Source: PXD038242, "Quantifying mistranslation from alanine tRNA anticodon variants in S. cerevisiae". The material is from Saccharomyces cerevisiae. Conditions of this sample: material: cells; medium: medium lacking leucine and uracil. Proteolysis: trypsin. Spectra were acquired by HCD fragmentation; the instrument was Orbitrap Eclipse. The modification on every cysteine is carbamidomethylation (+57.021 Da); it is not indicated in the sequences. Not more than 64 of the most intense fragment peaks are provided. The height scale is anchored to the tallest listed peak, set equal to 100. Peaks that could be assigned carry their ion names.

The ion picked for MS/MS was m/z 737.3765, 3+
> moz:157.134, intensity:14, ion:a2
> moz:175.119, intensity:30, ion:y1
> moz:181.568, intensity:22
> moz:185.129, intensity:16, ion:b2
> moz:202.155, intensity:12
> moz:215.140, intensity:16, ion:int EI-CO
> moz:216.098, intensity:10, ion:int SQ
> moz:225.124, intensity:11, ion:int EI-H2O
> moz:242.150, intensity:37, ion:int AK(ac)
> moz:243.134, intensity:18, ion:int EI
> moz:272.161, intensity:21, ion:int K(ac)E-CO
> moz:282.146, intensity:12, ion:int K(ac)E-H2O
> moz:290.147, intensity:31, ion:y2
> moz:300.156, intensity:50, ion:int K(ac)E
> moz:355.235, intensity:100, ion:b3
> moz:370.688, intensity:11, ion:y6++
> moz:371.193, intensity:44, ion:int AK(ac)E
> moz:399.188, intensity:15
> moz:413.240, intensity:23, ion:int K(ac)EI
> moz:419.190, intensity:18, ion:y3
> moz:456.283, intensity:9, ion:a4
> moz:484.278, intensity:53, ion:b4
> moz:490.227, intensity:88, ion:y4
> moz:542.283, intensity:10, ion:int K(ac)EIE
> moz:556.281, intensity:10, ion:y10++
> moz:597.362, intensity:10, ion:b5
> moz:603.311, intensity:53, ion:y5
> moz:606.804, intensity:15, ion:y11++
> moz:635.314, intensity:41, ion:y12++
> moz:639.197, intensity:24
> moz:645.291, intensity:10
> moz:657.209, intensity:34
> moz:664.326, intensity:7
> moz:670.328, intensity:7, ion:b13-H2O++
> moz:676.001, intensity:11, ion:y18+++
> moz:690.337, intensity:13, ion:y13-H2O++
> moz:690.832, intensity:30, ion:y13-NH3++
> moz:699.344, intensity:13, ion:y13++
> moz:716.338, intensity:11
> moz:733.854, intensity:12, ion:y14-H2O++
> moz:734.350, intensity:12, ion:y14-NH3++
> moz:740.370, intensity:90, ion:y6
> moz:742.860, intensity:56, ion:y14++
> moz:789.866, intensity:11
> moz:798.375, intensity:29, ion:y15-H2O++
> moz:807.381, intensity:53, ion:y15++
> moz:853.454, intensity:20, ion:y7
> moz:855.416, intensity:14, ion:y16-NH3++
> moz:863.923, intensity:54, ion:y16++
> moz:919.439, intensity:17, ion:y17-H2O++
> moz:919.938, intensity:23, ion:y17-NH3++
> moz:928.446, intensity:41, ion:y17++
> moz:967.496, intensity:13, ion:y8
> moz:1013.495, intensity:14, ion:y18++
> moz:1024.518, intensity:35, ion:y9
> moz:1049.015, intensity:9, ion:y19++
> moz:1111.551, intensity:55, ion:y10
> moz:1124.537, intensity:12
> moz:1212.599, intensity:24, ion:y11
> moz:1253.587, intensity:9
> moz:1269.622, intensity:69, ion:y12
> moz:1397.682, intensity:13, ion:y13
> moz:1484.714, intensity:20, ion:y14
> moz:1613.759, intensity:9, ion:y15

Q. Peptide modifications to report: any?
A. Yes. Modification entry: acetylation on K3.

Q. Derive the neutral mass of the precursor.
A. It is 2209.108 Da, since (m/z − 1.00728) × 3 gives that value.

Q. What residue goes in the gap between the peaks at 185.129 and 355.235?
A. The gap is 170.106, which matches lysine (K) with acetylation, residue mass 170.106.

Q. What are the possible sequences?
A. IAK(ac)EIESQGTSGNIHIAEDR [secure, 99%]